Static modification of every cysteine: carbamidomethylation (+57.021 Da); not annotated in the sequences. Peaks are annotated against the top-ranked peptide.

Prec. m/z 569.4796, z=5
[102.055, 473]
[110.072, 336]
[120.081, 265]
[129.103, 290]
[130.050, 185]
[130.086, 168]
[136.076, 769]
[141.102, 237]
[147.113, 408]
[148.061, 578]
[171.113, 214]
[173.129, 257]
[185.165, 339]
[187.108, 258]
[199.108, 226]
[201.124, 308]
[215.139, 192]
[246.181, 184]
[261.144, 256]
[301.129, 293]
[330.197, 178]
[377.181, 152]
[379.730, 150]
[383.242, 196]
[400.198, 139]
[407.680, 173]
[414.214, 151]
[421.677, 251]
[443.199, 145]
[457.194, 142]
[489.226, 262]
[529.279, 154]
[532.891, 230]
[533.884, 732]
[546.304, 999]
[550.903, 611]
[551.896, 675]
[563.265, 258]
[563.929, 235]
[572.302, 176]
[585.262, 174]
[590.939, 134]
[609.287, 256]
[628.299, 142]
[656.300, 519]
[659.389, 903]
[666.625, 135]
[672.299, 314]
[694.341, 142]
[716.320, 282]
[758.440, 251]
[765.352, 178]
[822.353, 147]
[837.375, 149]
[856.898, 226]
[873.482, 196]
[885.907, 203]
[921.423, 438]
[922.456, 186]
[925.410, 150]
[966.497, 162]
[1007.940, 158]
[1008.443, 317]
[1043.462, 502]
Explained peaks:
147.113	y1 +K
246.181	y2 +V
383.242	y3 +H
546.304	y4 +Y
659.389	y5 +I
330.197	y5++
379.730	y6++ +V
873.482	y7 +D
656.300	b6
377.181	b7++ +P
457.194	b8++ +C
716.320	b13++
856.898	b16++ +PAL
921.423	b17++ +E
1043.462	b19++ +ED
129.103	y1-H2O
130.086	y1-NH3
529.279	y4-NH3
141.102	a2
400.198	internal-YHV
414.214	internal-IYH
585.262	internal-PSRDE
102.055	immonium E
110.072	immonium H
136.076	immonium Y
Peptide call: APSRDEPCSSTSRPALEEDVIYHVK
Match confidence: 0.99
Mods: only the fixed ones | Error: +2.1 ppm | Cleavages seen: 13 of 24 | Protein's organism: Homo sapiens | Order taken from the database: A1-E6, S9-R13, P14-L16

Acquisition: The sample was obtained from Homo sapiens. Digest: trypsin. Fragmentation technique: HCD.